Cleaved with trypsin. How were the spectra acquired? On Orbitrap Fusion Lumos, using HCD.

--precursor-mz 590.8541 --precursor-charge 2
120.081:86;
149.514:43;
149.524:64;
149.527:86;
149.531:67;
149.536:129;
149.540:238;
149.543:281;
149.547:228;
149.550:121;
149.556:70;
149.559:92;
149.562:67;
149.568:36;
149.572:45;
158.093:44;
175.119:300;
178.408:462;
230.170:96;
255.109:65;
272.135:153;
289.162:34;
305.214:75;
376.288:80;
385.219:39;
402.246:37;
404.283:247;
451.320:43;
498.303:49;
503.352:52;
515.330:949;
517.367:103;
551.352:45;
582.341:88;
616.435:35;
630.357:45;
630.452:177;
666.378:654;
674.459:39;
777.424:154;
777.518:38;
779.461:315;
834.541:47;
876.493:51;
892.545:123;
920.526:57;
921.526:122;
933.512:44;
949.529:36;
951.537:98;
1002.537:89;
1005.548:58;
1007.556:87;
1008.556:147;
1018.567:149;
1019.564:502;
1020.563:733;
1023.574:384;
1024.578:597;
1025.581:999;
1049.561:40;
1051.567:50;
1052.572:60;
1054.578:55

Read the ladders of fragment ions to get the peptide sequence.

The precursor's neutral mass is 1179.694 Da, given m/z 590.8541 and charge 2+.

The y series goes from the C-terminus, and its starting value is water plus a proton (19.018):
y1 175.119: +156.101 = R
y2 289.162: +114.043 = N
y3 402.246: +113.084 = L/I
y4 515.330: +113.084 = L/I
y5 630.357: +115.027 = D
y6 777.424: +147.067 = F
End of the y ladder to MH+: 403.28 = V with the terminal +304.21

b series, reading in from the N-terminus, initial value a proton (1.007):
b1 404.283: +403.276 = V with the terminal +304.21
b2 551.352: +147.069 = F
b3 666.378: +115.026 = D
b4 779.461: +113.083 = L/I
b5 892.545: +113.084 = L/I
From the end of the b ladder to the whole peptide (MH+, less water): 270.15 = a gap that could be N + R

With a calculated mass of 1179.694 Da, [TMTpro]-VFDLLNR is the matched peptide. The masses do not tell L from I, so that choice is not read from the ladders.

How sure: very high, 99%
Peaks accounted for: 120.081 -> imm(F) | 158.093 -> y1-NH3 | 175.119 -> y1 | 272.135 -> y2-NH3 | 289.162 -> y2 | 305.214 -> whole tag | 376.288 -> a1 | 385.219 -> y3-NH3 | 402.246 -> y3 | 404.283 -> b1 | 498.303 -> y4-NH3 | 515.330 -> y4 | 551.352 -> b2 | 582.341 -> precursor-NH3^2 | 630.357 -> y5 | 666.378 -> b3 | 777.424 -> y6 | 779.461 -> b4 | 892.545 -> b5